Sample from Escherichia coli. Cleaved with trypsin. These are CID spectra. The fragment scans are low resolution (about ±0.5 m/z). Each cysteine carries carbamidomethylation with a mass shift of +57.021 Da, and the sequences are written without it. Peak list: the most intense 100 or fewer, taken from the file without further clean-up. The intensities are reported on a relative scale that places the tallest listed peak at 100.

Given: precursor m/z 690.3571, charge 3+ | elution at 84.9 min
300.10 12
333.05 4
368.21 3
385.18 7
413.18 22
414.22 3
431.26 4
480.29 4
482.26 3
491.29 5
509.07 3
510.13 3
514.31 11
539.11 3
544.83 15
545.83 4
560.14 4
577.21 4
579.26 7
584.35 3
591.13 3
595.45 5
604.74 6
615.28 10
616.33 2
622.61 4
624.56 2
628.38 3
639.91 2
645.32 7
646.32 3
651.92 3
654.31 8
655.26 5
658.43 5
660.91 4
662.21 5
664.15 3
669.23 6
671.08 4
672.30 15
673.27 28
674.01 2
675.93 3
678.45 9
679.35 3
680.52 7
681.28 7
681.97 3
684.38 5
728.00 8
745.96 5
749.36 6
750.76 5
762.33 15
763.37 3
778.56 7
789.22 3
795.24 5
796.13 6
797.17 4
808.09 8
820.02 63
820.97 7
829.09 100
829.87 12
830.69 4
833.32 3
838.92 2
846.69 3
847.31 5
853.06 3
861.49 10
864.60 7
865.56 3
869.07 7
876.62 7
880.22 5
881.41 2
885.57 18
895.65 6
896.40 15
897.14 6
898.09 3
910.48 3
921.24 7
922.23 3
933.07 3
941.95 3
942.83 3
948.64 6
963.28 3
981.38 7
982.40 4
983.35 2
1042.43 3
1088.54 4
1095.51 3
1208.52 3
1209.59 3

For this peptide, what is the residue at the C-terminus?
R, arginine.

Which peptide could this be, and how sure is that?
GEILPGNDADLLVM[Oxidation]TPELR
Confidence: 99%

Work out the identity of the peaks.
300.10 (b3) | 413.18 (b4) | 414.22 (b4 isotope) | 514.31 (y4) | 615.28 (y5) | 616.33 (y5 isotope) | 728.00 (b14++) | 762.33 (y6) | 763.37 (y6 isotope) | 820.02 (y15-H2O++) | 829.09 (y15++) | 861.49 (y7) | 885.57 (y16++) | 1095.51 (b11) | 1208.52 (b12) | 1209.59 (b12 isotope)

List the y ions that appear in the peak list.
y4, y5, y6, y7, y15 and y16.